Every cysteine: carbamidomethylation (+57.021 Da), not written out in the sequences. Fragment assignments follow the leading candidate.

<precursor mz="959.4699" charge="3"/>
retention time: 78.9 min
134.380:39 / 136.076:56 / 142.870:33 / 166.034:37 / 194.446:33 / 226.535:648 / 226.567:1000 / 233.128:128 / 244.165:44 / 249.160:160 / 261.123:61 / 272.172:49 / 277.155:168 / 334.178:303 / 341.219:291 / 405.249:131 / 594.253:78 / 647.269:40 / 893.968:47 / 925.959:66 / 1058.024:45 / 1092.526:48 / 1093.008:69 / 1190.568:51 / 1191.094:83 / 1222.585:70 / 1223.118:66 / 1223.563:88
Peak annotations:
* 334.178 = b3
* 341.219 = y3
* 277.155 = b2
* 249.160 = a2
* 594.253 = int. PYAFD
* 1222.585 = y21 2+
* 925.959 = y16 2+
* 136.076 = Imm-Y
* 1092.526 = y19 2+
* 244.165 = y2
Proposed sequence: LYGVPYAFDGPALM(ox)YNKDYVQNPPK
Assignment confidence: possible, 45%
Also possible: IYGVPYAFDGPALM(ox)YNKDYVQNPPK, possible, 45%

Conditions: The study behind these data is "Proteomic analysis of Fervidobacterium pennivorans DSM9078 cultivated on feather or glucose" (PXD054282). The analysed material came from Fervidobacterium pennivorans DSM 9078. Conditions of this sample: strain: DSM 9078; genome: CP003260. The enzyme used for digestion was trypsin. Acquired on Orbitrap Exploris 480.